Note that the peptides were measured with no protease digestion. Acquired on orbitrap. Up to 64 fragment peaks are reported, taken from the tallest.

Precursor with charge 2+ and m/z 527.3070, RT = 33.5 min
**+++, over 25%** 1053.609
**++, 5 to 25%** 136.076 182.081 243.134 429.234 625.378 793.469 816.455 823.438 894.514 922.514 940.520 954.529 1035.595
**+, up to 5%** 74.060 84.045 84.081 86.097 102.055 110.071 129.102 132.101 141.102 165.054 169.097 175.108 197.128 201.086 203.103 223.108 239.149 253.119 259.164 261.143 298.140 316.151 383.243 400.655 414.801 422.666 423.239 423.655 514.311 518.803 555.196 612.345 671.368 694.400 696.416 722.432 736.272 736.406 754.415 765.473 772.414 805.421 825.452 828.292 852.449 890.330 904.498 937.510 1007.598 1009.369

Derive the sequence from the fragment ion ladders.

Precursor at m/z 527.3070 and 2+, hence neutral mass 1052.599 Da.

y fragments, read from the C-terminus, starting with one water and one proton (19.018):
y1 132.101: +113.083 = L/I
y2 261.143: +129.042 = E
y4 429.234: +168.091 = a gap that fits A + P (order open)
y(n) 954.529: +525.295 = a stretch that the mass alone does not identify
MH+ - last y ion: 99.08 = V

Starting from a proton (1.007), the b series reads from the N-terminus:
b2 197.128: +196.121 = a gap that fits P + V (order open)
b(n) 625.378: +428.250 = a stretch that the mass alone does not identify
b(n) 722.432: +97.054 = P
b(n) 793.469: +71.037 = A
b(n) 922.514: +129.045 = E
What is left from the last b ion to MH+ less water: 113.08 = L/I

Joining the ladders at b 197.128 and y 954.529: 97.04 = P

These singly charged ions give only part of the sequence: VP<gap 428.250>PAEL. L is written for L/I.

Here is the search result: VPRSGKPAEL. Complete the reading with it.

- RSGK: calculated 428.250, observed 428.250
Calculated mass 1052.598 Da; observed 1052.599 Da.

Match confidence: 0.99
Peaks accounted for: 84.045 [immonium E-H2O], 84.081 [immonium K-NH3], 86.097 [immonium L/I], 102.055 [immonium E], 132.101 [y1], 197.128 [b2], 243.134 [y2-H2O], 261.143 [y2], 298.140 [internal-PAE], 423.239 [b4-NH3], 429.234 [y4], 625.378 [b6], 722.432 [b7], 765.473 [a8], 793.469 [b8], 894.514 [a9], 904.498 [b9-H2O], 922.514 [b9], 937.510 [y9-NH3], 954.529 [y9], 1053.609 [precursor]